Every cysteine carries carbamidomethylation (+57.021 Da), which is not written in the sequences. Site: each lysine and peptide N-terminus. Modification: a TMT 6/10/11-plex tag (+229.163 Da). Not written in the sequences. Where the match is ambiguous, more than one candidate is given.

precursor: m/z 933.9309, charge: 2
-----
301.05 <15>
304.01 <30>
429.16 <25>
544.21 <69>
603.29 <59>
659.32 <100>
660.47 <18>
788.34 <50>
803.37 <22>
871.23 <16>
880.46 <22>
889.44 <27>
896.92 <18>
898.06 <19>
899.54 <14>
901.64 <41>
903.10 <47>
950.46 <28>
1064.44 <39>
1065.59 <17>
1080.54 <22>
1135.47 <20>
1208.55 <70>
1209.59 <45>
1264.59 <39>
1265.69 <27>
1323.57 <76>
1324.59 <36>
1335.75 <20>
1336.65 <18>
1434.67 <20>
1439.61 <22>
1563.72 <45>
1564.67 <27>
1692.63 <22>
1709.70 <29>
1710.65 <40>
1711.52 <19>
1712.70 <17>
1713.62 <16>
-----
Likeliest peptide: AQDDEEFAEAVEER
Match probability: 0.99
Modifications: only the fixed ones | Molecular formula: C75[13C]4H120N19[15N]O32 | Monoisotopic mass: 1865.8482 Da | Share of listed intensity explained: 74% | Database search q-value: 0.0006 | Source protein: Uncharacterized protein (PCAL00307_LOCUS11882, A0A7S4E896) | Neutral mass: 1865.847 Da
Peak labels: 301.05 = b1, 304.01 = y2, 429.16 = b2, 544.21 = b3, 603.29 = y5, 659.32 = b4, 660.47 = b4 isotope, 788.34 = b5, 803.37 = y7, 889.44 = a6, 950.46 = y8, 1064.44 = b7, 1065.59 = b7 isotope, 1135.47 = b8, 1208.55 = y10, 1209.59 = y10 isotope, 1264.59 = b9, 1265.69 = b9 isotope, 1323.57 = y11, 1324.59 = y11 isotope, 1335.75 = b10, 1336.65 = b10 isotope, 1434.67 = b11, 1563.72 = b12, 1564.67 = b12 isotope, 1692.63 = b13

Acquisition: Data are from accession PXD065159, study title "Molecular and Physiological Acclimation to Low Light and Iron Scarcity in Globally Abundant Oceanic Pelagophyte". Species of origin: Pelagomonas calceolata. Enzyme used for proteolysis: trypsin. The peptide ions were fragmented by CID; the mass spectrometer was LTQ Orbitrap Velos. Fragment m/z values are accurate only to about 0.5.